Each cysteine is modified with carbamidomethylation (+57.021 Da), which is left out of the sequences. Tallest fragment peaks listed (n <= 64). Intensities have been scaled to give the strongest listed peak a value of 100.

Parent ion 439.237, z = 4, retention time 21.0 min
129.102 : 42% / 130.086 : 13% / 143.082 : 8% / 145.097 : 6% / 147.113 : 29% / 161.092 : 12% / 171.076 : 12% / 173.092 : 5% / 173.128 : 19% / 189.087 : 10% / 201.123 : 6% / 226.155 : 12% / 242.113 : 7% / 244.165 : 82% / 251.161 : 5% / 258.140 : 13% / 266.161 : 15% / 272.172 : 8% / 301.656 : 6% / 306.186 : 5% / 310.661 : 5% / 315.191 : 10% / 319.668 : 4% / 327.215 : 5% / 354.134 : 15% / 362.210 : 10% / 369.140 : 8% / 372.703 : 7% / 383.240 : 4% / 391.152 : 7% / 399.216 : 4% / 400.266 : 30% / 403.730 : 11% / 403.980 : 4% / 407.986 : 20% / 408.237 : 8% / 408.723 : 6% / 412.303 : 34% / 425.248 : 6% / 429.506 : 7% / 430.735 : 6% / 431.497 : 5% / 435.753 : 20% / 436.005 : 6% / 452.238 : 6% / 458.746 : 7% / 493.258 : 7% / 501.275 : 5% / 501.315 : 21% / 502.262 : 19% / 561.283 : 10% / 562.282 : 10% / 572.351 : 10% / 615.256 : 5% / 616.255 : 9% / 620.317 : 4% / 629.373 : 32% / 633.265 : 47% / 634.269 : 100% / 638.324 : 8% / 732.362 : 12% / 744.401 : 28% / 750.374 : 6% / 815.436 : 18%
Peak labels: 147.113 (y1 +K), 400.266 (y3 +PR), 501.315 (y4 +T), 251.161 (y4(2+)), 572.351 (y5 +A), 629.373 (y6 +G), 315.191 (y6(2+)), 744.401 (y7 +D), 372.703 (y7(2+)), 815.436 (y8 +A), 458.746 (y9(2+) +T), 502.262 (y10(2+) +S), 266.161 (b2 +HK), 638.324 (b6), 319.668 (b6(2+)), 129.102 (y1-18), 130.086 (y1-17), 383.240 (y3-17), 306.186 (y6-18(2+)), 399.216 (y8-18(2+)), 493.258 (y10-18(2+)), 620.317 (b6-18), 310.661 (b6-18(2+))
Proposed sequence: HKPSTSISTADGATPRK (almost certain)
Modifications: none
Calculated monoisotopic mass: 1752.9119 Da
Share of listed intensity explained: 35%
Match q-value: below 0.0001
Source protein: Transcription initiation factor TFIID subunit 1 (LOC113491941, A0A7E5V9L8)
Location: 1697-1713
Species: Trichoplusia ni

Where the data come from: The sample derives from Trichoplusia ni. Sample details: strain: High Five cells; material: purified recombinant human UBR4/KCMF1/CALM1 complex with copurified insect proteins; extract: HisTrap affinity and size-exclusion purification. Proteins were cut into peptides with trypsin. Mass spectrometer: Orbitrap Exploris 480. Fragmentation method: HCD.